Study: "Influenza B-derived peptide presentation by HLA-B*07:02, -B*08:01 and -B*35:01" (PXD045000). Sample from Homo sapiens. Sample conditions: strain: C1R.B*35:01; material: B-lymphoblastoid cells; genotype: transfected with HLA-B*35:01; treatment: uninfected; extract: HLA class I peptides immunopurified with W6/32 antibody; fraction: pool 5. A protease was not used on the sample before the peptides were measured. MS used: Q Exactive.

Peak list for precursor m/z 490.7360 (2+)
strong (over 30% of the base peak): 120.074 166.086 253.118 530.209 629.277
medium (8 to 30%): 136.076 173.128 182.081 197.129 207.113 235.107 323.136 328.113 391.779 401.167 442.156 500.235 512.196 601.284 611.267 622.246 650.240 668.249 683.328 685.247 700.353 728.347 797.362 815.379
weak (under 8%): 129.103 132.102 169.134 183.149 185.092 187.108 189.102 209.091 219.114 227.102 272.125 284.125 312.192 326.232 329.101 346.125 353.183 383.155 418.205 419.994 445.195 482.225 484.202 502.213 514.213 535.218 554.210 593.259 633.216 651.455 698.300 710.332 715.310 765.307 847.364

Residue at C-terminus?
Phenylalanine, i.e. F.

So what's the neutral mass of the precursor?
979.457 Da, calculated as (m/z − 1.00728) × 2.

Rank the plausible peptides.
VPSSEEVSF (firm)

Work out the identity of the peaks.
y1 166.086; y2 253.118; b2 197.129; b5 500.235; b6 629.277; b7 728.347; b8 815.379; y2-18 235.107; b4-18 353.183; b6-18 611.267; b7-18 710.332; b8-18 797.362; a2 169.134; a6 601.284; a7 700.353; int. PS 185.092; int. VS 187.108; int. PSS 272.125; int. SEE-18 328.113; int. SEE 346.125; int. PSSE 401.167; int. SEEV 445.195; int. PSSEE 530.209